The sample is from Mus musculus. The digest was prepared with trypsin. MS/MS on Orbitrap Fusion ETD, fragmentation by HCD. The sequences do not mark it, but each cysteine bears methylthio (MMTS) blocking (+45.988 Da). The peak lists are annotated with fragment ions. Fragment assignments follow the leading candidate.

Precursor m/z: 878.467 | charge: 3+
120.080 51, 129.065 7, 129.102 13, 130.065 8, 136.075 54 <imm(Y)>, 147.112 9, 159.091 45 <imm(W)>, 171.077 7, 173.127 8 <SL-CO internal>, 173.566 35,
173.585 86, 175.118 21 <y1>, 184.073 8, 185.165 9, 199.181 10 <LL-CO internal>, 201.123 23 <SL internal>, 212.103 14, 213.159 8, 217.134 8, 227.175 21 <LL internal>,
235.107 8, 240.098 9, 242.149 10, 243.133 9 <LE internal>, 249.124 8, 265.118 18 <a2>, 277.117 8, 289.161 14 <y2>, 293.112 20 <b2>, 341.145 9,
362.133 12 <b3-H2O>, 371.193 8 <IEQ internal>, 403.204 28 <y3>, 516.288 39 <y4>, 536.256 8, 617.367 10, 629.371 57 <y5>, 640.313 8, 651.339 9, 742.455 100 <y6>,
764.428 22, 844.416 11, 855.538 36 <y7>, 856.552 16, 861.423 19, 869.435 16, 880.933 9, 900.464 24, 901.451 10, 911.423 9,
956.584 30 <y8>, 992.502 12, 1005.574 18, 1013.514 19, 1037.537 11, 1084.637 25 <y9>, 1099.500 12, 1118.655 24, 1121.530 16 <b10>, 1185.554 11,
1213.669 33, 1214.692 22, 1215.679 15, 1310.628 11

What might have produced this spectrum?
YESLASDLLEWIEQTIIILNNR, 99%

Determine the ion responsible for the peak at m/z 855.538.
m/z 855.538 is labelled y7, which refers to the last 7 residues (IIILNNR), charge 1+.

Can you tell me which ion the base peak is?
At m/z 742.455 the ion is y6, which denotes the last 6 residues (IILNNR), charge 1+.

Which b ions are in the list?
b2 and b10.

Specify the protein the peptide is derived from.
Spectrin beta chain, non-erythrocytic 1 (Sptbn1, Q62261), residues 307 to 328.